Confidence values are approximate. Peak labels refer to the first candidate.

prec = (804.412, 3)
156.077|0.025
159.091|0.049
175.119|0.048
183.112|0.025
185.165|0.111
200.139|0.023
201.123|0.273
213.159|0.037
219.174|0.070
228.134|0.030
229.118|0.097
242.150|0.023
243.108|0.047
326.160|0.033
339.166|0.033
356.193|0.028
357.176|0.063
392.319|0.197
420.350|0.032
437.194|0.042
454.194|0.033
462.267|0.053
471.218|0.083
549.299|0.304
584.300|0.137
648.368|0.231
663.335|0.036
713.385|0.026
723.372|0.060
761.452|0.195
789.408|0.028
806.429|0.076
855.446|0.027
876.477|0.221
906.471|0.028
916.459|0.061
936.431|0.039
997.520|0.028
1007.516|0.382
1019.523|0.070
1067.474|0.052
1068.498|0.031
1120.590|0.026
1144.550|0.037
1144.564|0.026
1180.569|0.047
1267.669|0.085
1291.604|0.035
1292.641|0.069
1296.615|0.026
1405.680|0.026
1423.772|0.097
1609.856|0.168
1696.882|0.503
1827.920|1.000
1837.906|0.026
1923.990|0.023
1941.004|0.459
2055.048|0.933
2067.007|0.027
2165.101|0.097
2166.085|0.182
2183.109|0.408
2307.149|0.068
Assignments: 1827.920 -> y15, 2055.048 -> y17, 1696.882 -> y14, 1941.004 -> y16, 2183.109 -> y18, 1007.516 -> y9, 549.299 -> y5, 201.123 -> a2, 648.368 -> y6, 876.477 -> y8, 761.452 -> y7, 2166.085 -> y18-NH3, 1609.856 -> y13, 584.300 -> b5, 185.165 -> internal-LV-CO, 2165.101 -> y18-H2O, 1423.772 -> y12, 229.118 -> b2, 1267.669 -> y11, 471.218 -> b4, 1019.523 -> y17-NH3++, 357.176 -> b3, 462.267 -> y4, 159.091 -> imm W, 175.119 -> y1, 243.108 -> internal-QN, 1144.550 -> b9, 213.159 -> internal-LV, 454.194 -> b4-NH3, 339.166 -> b3-H2O, 228.134 -> internal-NL, 356.193 -> internal-LQN, 1120.590 -> y10, 200.139 -> internal-NL-CO, 1923.990 -> y16-NH3, 242.150 -> internal-LQ
Top hit: DLQNLMSWRFIMDLVSSLSR, 99%
PTMs: none; Formula: C106H171N29O31S2; Calculated monoisotopic mass: 2410.2137 Da; Explained intensity: 84%; Backbone bonds with an ion: 16 of 19; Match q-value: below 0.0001; Protein: Neprilysin (MME, P08473); Precursor neutral mass: 2410.214 Da; Residues the ladder does not order: D1-L2, S17-S19

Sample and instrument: The sample is from Homo sapiens. FFPE kidney sections on PEN slides, deparaffinized; glomeruli laser-microdissected; proteins extracted by heating at 98°C in Tris/zwittergent, reduced with TCEP, alkylated with iodoacetamide, digested with trypsin/LysC; label-free LC-MS/MS on Q Exactive. Sample conditions: material: kidney glomeruli (laser-microdissected, FFPE biopsy); clinical group: membranous nephropathy. Enzyme: trypsin. The mass spectrometer was Q Exactive.